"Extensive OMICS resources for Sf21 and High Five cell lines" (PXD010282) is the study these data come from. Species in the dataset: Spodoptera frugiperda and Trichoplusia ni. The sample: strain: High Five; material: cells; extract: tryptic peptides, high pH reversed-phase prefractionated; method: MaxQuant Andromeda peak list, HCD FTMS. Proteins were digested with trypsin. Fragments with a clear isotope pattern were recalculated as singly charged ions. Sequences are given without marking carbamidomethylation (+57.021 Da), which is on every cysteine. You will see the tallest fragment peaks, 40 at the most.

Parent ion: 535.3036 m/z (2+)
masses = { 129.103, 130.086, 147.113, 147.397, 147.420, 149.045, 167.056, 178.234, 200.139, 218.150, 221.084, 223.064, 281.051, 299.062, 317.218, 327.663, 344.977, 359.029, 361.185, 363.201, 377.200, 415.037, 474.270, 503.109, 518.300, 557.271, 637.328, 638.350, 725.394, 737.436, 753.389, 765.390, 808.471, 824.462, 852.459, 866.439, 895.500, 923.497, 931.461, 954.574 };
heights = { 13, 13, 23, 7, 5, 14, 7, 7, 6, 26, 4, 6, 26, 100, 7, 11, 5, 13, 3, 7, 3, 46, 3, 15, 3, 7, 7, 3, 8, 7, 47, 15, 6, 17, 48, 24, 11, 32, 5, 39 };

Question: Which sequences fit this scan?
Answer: DGERVPVVAK - 99%

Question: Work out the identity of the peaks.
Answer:
129.103  y1-H2O
130.086  y1-NH3
147.113  y1
200.139  y2-H2O
218.150  y2
317.218  y3
327.663  b6^2
377.200  b7^2
557.271  b5
725.394  a7
753.389  b7
824.462  a8
852.459  b8
895.500  a9
923.497  b9
954.574  y9

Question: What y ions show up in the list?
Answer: y1, y2, y3 and y9.

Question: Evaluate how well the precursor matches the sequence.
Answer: Calculated m/z 535.3037 implies an error of -0.1 ppm.